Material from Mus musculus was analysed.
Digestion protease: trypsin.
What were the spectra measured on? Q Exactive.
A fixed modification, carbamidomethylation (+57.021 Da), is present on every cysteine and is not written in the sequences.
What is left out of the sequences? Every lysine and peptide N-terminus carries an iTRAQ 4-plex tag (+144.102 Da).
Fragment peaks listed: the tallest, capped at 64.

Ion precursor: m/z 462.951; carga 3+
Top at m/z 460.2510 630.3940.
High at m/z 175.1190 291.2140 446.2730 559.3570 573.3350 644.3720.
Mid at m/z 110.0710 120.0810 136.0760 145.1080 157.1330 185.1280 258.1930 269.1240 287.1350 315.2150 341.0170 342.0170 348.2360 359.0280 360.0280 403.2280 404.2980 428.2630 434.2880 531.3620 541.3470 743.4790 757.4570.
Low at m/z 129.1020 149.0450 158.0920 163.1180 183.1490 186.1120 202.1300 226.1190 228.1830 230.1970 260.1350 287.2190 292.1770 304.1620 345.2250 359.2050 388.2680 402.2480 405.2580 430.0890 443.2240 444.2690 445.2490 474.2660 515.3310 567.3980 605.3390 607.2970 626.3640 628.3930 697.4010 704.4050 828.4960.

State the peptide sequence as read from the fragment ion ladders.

Precursor: m/z 462.951; charge: 3+; neutral mass: 1385.831 Da.

y ladder, read from the C-terminal end, beginning with water plus a proton (19.018):
y1 175.1190: +156.1012 = R
y2 304.1620: +129.0430 = E
y3 403.2280: +99.0660 = V
y4 460.2510: +57.0230 = G
y5 573.3350: +113.0840 = L/I
y6 644.3720: +71.0370 = A
y7 757.4570: +113.0850 = L/I
y8 828.4960: +71.0390 = A
Last y ion to whole peptide (MH+): 558.34 = a gap, not read here

b series read N-terminus first; origin at a proton (1.007):
b1 258.1930: +257.1857 = L/I with the terminal +144.10
b2 345.2250: +87.0320 = S
b3 446.2730: +101.0480 = T
b4 559.3570: +113.0840 = L/I
b5 630.3940: +71.0370 = A
b6 743.4790: +113.0850 = L/I

So the match is LSTIALALGVER, and its mass works out to 1385.836 Da. The mass differences alone cannot distinguish L from I.

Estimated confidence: near certain, 99%
Assigned peaks: 145.1080 [intact tag], 157.1330 [int(IA-CO)], 158.0920 [y1-NH3], 175.1190 [y1], 185.1280 [int(IA)], 230.1970 [a1], 258.1930 [b1], 287.1350 [y2-NH3], 304.1620 [y2], 345.2250 [b2], 403.2280 [y3], 428.2630 [b3-H2O], 443.2240 [y4-NH3], 446.2730 [b3], 460.2510 [y4], 531.3620 [a4], 541.3470 [b4-H2O], 559.3570 [b4], 573.3350 [y5], 626.3640 [y6-H2O], 630.3940 [b5], 644.3720 [y6], 743.4790 [b6], 757.4570 [y7], 828.4960 [y8]